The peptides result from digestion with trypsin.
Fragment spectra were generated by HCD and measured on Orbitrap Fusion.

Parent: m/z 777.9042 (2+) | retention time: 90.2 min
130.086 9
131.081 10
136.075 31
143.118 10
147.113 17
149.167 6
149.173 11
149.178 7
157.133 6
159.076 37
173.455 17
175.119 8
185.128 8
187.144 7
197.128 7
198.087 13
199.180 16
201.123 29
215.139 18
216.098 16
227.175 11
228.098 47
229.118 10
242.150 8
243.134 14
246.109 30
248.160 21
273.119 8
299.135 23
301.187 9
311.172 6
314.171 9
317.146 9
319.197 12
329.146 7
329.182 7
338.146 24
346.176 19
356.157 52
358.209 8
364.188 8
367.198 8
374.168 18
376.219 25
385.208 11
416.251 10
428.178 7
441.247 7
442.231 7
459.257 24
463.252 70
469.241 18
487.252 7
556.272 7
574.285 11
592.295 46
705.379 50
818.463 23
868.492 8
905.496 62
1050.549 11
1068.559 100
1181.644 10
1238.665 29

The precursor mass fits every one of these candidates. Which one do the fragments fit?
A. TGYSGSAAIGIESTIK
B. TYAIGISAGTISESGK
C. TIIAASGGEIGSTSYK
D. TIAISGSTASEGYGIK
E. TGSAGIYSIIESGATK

It is E, TGSAGIYSIIESGATK.

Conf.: firm
Explained peaks: 147.11 = y1, 248.16 = y2, 319.20 = y3, 376.22 = y4, 463.25 = y5, 592.30 = y6, 705.38 = y7, 818.46 = y8, 905.50 = y9, 1068.56 = y10, 1181.64 = y11, 1238.67 = y12, 159.08 = b2, 246.11 = b3, 317.15 = b4, 374.17 = b5, 487.25 = b6, 130.09 = y1-NH3, 301.19 = y3-H2O, 358.21 = y4-H2O, 574.29 = y6-H2O, 1050.55 = y10-H2O, 228.10 = b3-H2O, 299.14 = b4-H2O, 356.16 = b5-H2O, 469.24 = b6-H2O, 131.08 = a2, 459.26 = a6, 198.09 = internal GSA-H2O, 199.18 = internal II-CO, 201.12 = internal SI, 215.14 = internal IE-CO, 216.10 = internal GSA, 227.18 = internal II, 242.15 = internal AGI, 243.13 = internal IE, 273.12 = internal GSAG, 329.18 = internal SAGI, 346.18 = internal IYS-H2O, 364.19 = internal IYS, 136.08 = imm. Y